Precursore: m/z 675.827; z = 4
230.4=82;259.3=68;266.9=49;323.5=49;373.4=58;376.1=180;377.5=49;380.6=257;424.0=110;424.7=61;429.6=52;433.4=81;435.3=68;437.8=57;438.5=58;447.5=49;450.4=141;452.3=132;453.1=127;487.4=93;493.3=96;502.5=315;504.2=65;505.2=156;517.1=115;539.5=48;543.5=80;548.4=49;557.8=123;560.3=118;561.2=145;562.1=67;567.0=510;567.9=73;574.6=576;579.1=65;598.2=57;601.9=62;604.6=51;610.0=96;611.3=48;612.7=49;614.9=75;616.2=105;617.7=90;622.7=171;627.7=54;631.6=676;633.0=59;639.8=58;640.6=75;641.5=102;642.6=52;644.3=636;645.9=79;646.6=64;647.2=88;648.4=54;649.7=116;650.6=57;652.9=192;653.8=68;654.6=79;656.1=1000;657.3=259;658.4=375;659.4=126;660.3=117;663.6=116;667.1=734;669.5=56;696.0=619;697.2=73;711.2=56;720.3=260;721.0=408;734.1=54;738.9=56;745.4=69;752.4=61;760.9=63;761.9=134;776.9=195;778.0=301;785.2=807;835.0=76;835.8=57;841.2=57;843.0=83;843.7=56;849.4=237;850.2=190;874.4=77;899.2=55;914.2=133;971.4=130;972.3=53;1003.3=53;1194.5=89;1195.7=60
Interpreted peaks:
- y(4)^2, 380.6
- y(5)^2 +S, 424.0
- y(6)^2 +G, 452.3
- y(7)^2 +E, 517.1
- y(8)^2 +D, 574.6
- y(9)^2 +Y, 656.1
- y(10)^2 +E, 720.3
- y(11)^2 +E, 785.2
- y(12)^2 +E, 849.4
- y(13)^2 +E, 914.2
- y(13)^3, 610.0
- y(14)^3 +E, 652.9
- b(2) +K(+229.16)E, 487.4
- b(3) +E, 616.2
- b(4) +E, 745.4
- b(5) +E, 874.4
- b(6)^2 +E, 502.5
- b(8)^2 +EE, 631.6
- b(9)^2 +E, 696.0
- b(11)^2 +YD, 835.0
- b(14)^2 +EGS, 971.4
- b(17)^3 +NLK(+229.16), 843.0
- b(7)^2 or y(12)^3, 567.0
Candidate peptides:
#1 K(+229.16)EEEEEEEEYDEGSNLK(+229.16)R, 98%
Mods: a TMT 6/10/11-plex tag on K1 and a TMT 6/10/11-plex tag on K17
Chemical formula: C107[13C]8H180N26[15N]2O46
Calculated mass: 2699.2816 Da
Protein's organism: Mus musculus
Precursor neutral mass: 2699.279 Da

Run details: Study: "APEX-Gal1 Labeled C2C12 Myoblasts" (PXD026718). The sample was sourced from Mus musculus. Conditions of this sample: strain: C2C12; material: myoblast cells; treatment: APEX-galectin-1 proximity labeling; extract: streptavidin enrichment of biotinylated proteins. Proteins were cut into peptides with trypsin. The instrument in this experiment was Orbitrap Fusion; ions were fragmented by CID. Low-resolution MS/MS; allow 0.5 m/z on fragment masses.